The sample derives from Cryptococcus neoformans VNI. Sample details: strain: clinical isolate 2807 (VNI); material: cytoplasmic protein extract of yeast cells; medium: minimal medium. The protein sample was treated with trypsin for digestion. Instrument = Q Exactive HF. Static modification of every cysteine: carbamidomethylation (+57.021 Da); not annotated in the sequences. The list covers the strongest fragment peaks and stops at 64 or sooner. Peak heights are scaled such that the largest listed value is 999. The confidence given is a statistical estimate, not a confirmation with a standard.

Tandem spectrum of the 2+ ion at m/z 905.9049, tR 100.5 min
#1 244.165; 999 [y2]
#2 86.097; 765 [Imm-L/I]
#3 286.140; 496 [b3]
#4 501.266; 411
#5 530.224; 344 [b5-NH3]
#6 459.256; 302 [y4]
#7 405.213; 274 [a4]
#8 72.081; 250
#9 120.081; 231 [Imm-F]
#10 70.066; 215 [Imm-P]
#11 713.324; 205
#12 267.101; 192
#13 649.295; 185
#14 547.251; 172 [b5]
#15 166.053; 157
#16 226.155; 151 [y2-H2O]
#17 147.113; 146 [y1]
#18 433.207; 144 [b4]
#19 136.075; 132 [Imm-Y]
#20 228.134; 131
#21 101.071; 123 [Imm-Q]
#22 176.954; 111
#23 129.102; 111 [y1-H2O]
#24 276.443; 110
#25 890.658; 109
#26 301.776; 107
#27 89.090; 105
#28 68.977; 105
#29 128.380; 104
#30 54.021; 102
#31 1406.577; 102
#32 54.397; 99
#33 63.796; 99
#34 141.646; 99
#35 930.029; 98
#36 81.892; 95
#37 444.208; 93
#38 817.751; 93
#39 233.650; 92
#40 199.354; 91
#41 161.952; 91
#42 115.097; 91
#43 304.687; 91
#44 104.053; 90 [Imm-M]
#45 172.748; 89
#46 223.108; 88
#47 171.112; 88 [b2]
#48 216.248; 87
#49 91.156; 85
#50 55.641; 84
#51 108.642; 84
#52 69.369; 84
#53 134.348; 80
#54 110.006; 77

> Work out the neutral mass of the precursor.
(m/z − 1.00728) × 2 = 1809.795 Da.

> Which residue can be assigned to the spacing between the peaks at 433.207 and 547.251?
The match is asparagine (N): gap 114.044, residue mass 114.043.

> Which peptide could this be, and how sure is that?
LGDFNFYNSYMSQPK (confidence 0.99)

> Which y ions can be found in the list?
y1, y2 and y4.

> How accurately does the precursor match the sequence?
Calc. m/z 905.9089, error -4.4 ppm.